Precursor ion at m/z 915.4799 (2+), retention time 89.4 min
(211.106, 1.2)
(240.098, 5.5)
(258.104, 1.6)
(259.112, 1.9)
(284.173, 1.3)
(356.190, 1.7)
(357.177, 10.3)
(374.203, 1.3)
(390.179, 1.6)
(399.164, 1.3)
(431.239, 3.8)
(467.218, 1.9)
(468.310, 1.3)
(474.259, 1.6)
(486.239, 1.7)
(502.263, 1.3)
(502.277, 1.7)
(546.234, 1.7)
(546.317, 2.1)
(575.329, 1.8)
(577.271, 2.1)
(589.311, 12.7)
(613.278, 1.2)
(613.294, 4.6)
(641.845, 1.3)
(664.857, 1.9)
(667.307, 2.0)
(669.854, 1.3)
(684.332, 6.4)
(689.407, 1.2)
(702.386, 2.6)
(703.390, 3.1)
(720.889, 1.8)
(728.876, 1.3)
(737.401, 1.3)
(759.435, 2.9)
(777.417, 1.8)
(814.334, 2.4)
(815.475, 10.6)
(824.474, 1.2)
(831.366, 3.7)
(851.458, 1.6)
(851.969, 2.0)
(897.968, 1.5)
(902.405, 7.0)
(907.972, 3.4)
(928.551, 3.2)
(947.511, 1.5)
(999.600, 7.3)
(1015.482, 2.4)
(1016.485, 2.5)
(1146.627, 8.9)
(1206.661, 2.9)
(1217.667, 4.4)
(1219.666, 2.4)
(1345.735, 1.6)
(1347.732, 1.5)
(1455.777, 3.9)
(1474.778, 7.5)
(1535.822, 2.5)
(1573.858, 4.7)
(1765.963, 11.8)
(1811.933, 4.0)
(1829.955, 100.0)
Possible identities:
* (ac)-SQVQQSMALLISAFHK (99%)
Theoretical neutral mass: 1828.9506 Da | Precursor error: -2.9 ppm | Explained intensity: 67% | Bond coverage: 12 of 15 | Source protein: Protein S100 (LOC118937935, A0A8C7LWR9) | Order not fixed by the main ion series: S1-Q2, S6-M7, H15-K16
Peaks accounted for:
(211.106, 1.2) = ?
(240.098, 5.5) = b2-H2O+
(258.104, 1.6) = b2+
(259.112, 1.9) = ?
(284.173, 1.3) = y2+
(356.190, 1.7) = QVQ internal
(357.177, 10.3) = b3+
(374.203, 1.3) = ?
(390.179, 1.6) = ?
(399.164, 1.3) = ?
(431.239, 3.8) = y3+
(467.218, 1.9) = b4-H2O+
(468.310, 1.3) = ?
(474.259, 1.6) = ?
(486.239, 1.7) = ?
(502.263, 1.3) = ?
(502.277, 1.7) = y4+
(546.234, 1.7) = ?
(546.317, 2.1) = ?
(575.329, 1.8) = ?
(577.271, 2.1) = ?
(589.311, 12.7) = y5+
(613.278, 1.2) = ?
(613.294, 4.6) = b5+
(641.845, 1.3) = ?
(664.857, 1.9) = y12-NH3++
(667.307, 2.0) = ?
(669.854, 1.3) = ?
(684.332, 6.4) = ?
(689.407, 1.2) = ?
(702.386, 2.6) = y6+
(703.390, 3.1) = ?
(720.889, 1.8) = ?
(728.876, 1.3) = y13-NH3++
(737.401, 1.3) = y13++
(759.435, 2.9) = ?
(777.417, 1.8) = ?
(814.334, 2.4) = b7-NH3+
(815.475, 10.6) = y7+
(824.474, 1.2) = ?
(831.366, 3.7) = b7+
(851.458, 1.6) = ?
(851.969, 2.0) = ?
(897.968, 1.5) = ?
(902.405, 7.0) = b8+
(907.972, 3.4) = ?
(928.551, 3.2) = y8+
(947.511, 1.5) = ?
(999.600, 7.3) = y9+
(1015.482, 2.4) = b9+
(1016.485, 2.5) = b9+ M+1
(1146.627, 8.9) = ?
(1206.661, 2.9) = ?
(1217.667, 4.4) = y11+
(1219.666, 2.4) = ?
(1345.735, 1.6) = y12+
(1347.732, 1.5) = ?
(1455.777, 3.9) = y13-H2O+
(1474.778, 7.5) = ?
(1535.822, 2.5) = ?
(1573.858, 4.7) = ?
(1765.963, 11.8) = ?
(1811.933, 4.0) = ?
(1829.955, 100.0) = precursor+

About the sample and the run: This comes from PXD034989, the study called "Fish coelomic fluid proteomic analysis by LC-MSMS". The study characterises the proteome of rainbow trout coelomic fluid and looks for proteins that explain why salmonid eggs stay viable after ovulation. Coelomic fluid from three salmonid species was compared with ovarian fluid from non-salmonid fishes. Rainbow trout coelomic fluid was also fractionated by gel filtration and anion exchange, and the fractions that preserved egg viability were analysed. The proteins underwent trypsin digestion. Acquisition was done on timsTOF Pro.